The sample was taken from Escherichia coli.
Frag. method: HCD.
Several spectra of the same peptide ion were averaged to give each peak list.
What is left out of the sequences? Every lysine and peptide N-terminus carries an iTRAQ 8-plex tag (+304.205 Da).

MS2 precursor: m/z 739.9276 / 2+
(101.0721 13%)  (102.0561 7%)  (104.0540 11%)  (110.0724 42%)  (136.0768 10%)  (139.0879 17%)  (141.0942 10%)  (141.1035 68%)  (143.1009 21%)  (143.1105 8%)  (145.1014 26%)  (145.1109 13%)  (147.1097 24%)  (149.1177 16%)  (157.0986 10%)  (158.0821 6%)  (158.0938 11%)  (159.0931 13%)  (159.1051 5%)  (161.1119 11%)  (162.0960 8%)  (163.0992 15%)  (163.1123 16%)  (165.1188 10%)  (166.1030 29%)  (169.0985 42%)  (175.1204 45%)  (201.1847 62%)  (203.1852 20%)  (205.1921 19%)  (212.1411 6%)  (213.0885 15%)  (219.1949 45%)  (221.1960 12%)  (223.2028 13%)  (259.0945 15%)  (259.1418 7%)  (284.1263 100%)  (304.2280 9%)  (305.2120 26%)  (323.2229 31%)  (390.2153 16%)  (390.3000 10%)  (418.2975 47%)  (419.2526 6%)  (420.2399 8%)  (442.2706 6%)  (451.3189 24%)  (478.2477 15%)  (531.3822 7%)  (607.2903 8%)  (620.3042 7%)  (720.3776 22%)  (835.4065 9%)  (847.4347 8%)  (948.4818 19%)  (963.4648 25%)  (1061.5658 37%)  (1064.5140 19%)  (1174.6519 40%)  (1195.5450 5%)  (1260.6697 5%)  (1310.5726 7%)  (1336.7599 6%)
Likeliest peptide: IITNLTEGASR, 0.99
Monoisotopic mass: 1477.8407 Da | Intensity explained: 19% | Bonds covered: 6 of 10 | From protein: Signal recognition particle receptor FtsY (ftsY, P10121) | Position in protein: 248-258 | Species: Escherichia coli | Residues the ladder does not order: N4-L5, T6-E7, G8-S10
Identified fragments: 102.0561 imm E | 158.0938 y(1)-NH3 | 175.1204 y(1) | 305.2120 tag ion | 390.2153 y(4) | 390.3000 a(1) | 418.2975 b(1) | 531.3822 b(2) | 620.3042 y(6) | 847.4347 y(8) | 948.4818 y(9) | 1061.5658 y(10)